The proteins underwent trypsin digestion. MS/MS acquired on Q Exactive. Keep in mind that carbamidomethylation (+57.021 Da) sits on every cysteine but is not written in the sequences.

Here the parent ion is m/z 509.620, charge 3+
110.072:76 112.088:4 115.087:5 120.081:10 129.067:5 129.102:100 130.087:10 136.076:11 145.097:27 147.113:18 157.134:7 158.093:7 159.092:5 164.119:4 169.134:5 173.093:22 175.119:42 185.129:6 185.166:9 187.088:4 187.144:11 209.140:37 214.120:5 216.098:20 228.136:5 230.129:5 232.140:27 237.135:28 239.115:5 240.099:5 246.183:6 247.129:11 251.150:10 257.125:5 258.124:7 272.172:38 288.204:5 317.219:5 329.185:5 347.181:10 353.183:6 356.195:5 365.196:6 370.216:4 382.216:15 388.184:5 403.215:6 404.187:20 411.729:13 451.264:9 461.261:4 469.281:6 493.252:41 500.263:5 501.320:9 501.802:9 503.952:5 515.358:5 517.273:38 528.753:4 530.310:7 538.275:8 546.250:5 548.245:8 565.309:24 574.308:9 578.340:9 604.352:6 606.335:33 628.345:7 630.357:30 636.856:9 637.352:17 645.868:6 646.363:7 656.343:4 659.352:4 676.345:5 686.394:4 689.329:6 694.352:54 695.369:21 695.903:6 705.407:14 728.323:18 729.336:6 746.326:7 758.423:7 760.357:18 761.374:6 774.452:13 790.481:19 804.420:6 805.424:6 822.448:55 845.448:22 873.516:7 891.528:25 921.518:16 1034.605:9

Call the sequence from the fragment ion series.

Neutral mass 1525.838 Da (precursor m/z 509.620, 3+).

y series from the C-terminal end, starting value H2O + H+ (19.018):
y1 175.119: +156.101 = R
y2 288.204: +113.085 = L/I
y3 451.264: +163.060 = Y
y4 565.309: +114.045 = N
y5 694.352: +129.043 = E
y6 822.448: +128.096 = K
y7 921.518: +99.070 = V
y8 1034.605: +113.087 = L/I
Delta mass, final y ion to intact peptide (MH+): 492.24 = an unread stretch

Take a proton (1.007) as the start and read the b series from the N-terminus:
b2 237.135: +236.128 = a gap, perhaps H + V
b3 365.196: +128.061 = Q
b4 493.252: +128.056 = Q
b5 606.335: +113.083 = L/I
b6 705.407: +99.072 = V

Together the steps give (236.128 Da)QQLVKENYLR, with each open stretch written as its mass. I and L are not distinguished.

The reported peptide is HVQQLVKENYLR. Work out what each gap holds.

- HV: calculated 236.127, observed 236.128
Its calculated mass is 1525.837 Da, and the precursor gives 1525.838.

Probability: 0.99
What each peak is: 110.07 [imm. H]; 112.09 [imm. R-NH3]; 136.08 [imm. Y]; 158.09 [y1-NH3]; 175.12 [y1]; 209.14 [a2]; 228.14 [int. VQ]; 237.14 [b2]; 247.13 [b4(2+)]; 257.13 [int. QQ]; 288.20 [y2]; 347.18 [b3-H2O]; 356.20 [int. VQQ]; 365.20 [b3]; 403.22 [y6-NH3(2+)]; 411.73 [y6(2+)]; 451.26 [y3]; 461.26 [y7(2+)]; 469.28 [int. VQQL]; 493.25 [b4]; 565.31 [y4]; 578.34 [a5]; 606.34 [b5]; 636.86 [y10-H2O(2+)]; 637.35 [y10-NH3(2+)]; 645.87 [y10(2+)]; 676.35 [y5-H2O]; 686.39 [y11-H2O(2+)]; 694.35 [y5]; 705.41 [b6]; 805.42 [y6-NH3]; 822.45 [y6]; 921.52 [y7]; 1034.61 [y8]
Likely interfering peptide: KTFQVVAVK, 2+, precursor 510.32. Ions: 147.11 [y1]; 246.18 [y2]; 317.22 [y3]; 515.36 [y5]; 774.45 [b7]; 790.48 [y7]; 873.52 [b8]; 891.53 [y8]